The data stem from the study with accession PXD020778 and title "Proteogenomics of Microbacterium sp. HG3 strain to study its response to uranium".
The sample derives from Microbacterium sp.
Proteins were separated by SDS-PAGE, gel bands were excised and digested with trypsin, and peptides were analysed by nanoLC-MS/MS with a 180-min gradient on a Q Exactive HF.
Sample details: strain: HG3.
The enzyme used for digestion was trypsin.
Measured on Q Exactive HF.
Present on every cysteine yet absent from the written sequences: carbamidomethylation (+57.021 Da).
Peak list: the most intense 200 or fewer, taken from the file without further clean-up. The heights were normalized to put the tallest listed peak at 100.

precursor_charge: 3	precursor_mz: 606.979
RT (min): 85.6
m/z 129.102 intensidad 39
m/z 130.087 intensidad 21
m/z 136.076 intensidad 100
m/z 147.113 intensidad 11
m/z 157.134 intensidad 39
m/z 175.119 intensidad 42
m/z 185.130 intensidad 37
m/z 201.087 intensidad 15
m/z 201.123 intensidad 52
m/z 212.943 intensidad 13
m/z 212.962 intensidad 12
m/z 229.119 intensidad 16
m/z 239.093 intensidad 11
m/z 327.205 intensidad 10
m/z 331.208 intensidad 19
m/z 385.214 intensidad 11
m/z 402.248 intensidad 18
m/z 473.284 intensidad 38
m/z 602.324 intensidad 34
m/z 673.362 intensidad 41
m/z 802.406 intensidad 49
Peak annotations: y1 175.119; y3 331.208; y4 402.248; y5 473.284; y6 602.324; y7 673.362; y8 802.406; b2 185.130; b4 385.214; a2 157.134; AE internal 201.087; LD-CO internal 201.123; LD internal 229.119; imm(Y) 136.076
Candidate: ALAELDAAYVEAEAAGVR
Estimated confidence: 0.99
Formula: C79H127N21O28
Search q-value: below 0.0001
Observed mass: 1817.915 Da